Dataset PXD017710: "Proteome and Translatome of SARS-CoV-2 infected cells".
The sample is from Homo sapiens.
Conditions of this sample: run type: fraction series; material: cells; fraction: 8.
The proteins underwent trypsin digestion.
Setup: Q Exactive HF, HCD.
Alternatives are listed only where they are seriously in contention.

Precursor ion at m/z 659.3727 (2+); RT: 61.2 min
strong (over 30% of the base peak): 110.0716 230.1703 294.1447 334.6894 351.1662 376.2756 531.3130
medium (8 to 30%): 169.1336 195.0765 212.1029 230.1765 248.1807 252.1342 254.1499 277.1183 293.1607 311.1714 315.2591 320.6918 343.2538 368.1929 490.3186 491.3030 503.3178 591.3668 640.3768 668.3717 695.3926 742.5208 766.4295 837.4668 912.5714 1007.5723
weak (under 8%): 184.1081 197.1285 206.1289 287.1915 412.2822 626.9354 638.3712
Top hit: NPVGIAAGFDK(tmt), confident, 99%
Molecular formula: C57[13C]4H97N14[15N]O17 | Calculated mass: 1316.7291 Da | Precursor error: +1.3 ppm | Cleavages seen: 9 of 10 | Source protein: Dihydroorotate dehydrogenase (quinone), mitochondrial (DHODH, Q02127) | Protein positions: 89-99 | Precursor neutral mass: 1316.731 Da | Stretches of unproven order: N1-P2
Ion assignments: 184.1081 a2, 195.0765 b2-NH3, 212.1029 b2, 230.1703 tag ion, 254.1499 internal PVG, 293.1607 b3-H2O, 294.1447 b3-NH3, 311.1714 b3, 351.1662 b4-NH3, 368.1929 b4, 376.2756 y1, 491.3030 y2, 638.3712 y3, 695.3926 y4, 766.4295 y5, 837.4668 y6, 1007.5723 y8